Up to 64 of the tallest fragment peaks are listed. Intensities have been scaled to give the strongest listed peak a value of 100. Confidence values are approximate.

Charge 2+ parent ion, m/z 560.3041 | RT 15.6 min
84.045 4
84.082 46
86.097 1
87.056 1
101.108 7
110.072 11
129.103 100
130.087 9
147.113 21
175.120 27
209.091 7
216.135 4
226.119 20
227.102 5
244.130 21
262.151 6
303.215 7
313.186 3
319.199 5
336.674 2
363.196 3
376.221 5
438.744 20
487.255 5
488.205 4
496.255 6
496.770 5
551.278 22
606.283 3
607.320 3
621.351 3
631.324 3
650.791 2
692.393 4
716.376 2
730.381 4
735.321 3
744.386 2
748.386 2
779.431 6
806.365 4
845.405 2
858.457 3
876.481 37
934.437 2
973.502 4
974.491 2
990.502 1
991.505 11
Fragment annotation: {"y1 +K": 147.113, "y6": 621.351, "y7 +A": 692.393, "y8 +S": 779.431, "y9 +P": 876.481, "y9++": 438.744, "y10 +D": 991.505, "y10++": 496.255, "b2 +KD": 244.130, "b9": 845.405, "b10 +K": 973.502, "b10++": 487.255, "y1-H2O": 129.103, "y1-NH3": 130.087, "y9-H2O": 858.457, "y10-NH3": 974.491, "b2-H2O": 226.119, "b2-NH3": 227.102, "a1": 101.108, "a2": 216.135, "a3": 313.186, "imm K-NH3": 84.082}
Best candidate: KDPSASATSKK
Confidence: high, 99%
Elemental formula: C46H82N14O18
Monoisotopic mass: 1118.5932 Da
Mass error: +0.4 ppm
Share of listed intensity explained: 71%
Bond coverage: 7 of 10
Precursor neutral mass: 1118.594 Da
Stretches of unproven order: S6-S9

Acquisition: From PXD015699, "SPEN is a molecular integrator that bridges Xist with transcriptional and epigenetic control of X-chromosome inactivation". The sample derives from Mus musculus. Recorded for this sample: material: nuclear extract; extract: GFP-trap immunoprecipitate. Protease: trypsin. MS instrument: Q Exactive HF-X | fragmentation: HCD.